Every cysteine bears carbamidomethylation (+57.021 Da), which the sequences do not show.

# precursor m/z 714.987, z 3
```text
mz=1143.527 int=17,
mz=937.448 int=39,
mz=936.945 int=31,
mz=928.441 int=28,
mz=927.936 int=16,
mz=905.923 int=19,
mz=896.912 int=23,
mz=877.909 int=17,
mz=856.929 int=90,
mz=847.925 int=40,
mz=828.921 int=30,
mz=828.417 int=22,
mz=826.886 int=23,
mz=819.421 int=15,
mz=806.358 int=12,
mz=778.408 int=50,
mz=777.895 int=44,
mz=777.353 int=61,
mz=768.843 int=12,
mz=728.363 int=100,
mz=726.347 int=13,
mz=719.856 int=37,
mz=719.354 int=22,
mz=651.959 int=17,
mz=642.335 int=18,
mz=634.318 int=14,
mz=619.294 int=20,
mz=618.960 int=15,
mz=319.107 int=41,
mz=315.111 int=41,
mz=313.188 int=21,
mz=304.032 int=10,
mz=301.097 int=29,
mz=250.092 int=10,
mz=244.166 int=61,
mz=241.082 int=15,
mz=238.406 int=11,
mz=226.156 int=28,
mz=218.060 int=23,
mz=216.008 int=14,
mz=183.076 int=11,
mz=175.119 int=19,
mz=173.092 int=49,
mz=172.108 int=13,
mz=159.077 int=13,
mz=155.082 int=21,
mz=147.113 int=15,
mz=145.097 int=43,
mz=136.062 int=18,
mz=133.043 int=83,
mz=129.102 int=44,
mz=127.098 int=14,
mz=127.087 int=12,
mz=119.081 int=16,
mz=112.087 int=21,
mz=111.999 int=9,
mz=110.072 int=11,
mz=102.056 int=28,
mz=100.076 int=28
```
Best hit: ATCGTVGDDNEEAKRKS(ph)PK (confidence 0.99)
PTMs: phosphorylation on S17; Chemical formula: C82H140N27O36PS; Theoretical neutral mass: 2141.9413 Da; Share of listed intensity explained: 69%; Protein match: Coilin (COIL, P38432); Position in protein: 168-186; Observed mass: 2141.939 Da
Fragment assignments: 147.113 is y1 | 244.166 is y2 | 777.353 is y13++ | 826.886 is y14++ | 905.923 is y16++ | 173.092 is b2 | 129.102 is y1-H2O | 226.156 is y2-H2O | 313.188 is y3-H3PO4 | 642.335 is y11-H3PO4++ | 728.363 is y13-H3PO4++ | 768.843 is y13-NH3++ | 777.895 is y14-H3PO4++ | 828.417 is y15-H3PO4++ | 856.929 is y16-H3PO4++ | 896.912 is y16-H2O++ | 936.945 is y17-H3PO4++ | 155.082 is b2-H2O | 315.111 is b3-H2O | 145.097 is a2 | 159.077 is int(GT) | 218.060 is int(CG) | 301.097 is int(TCG-H2O) | 319.107 is int(TCG) | 102.056 is Imm-E | 112.087 is Imm-R-NH3 | 133.043 is Imm-C(cam) | 778.408 is y14-H3PO4++ M+1 | 828.921 is y15-H3PO4++ M+1 | 937.448 is y17-H3PO4++ M+1

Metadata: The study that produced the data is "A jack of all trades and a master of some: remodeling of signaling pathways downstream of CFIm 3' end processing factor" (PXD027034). The sample under study is from Homo sapiens. Conditions of this sample: material: cultured cells (cell line). Tandem mass spectra were obtained on Q Exactive HF.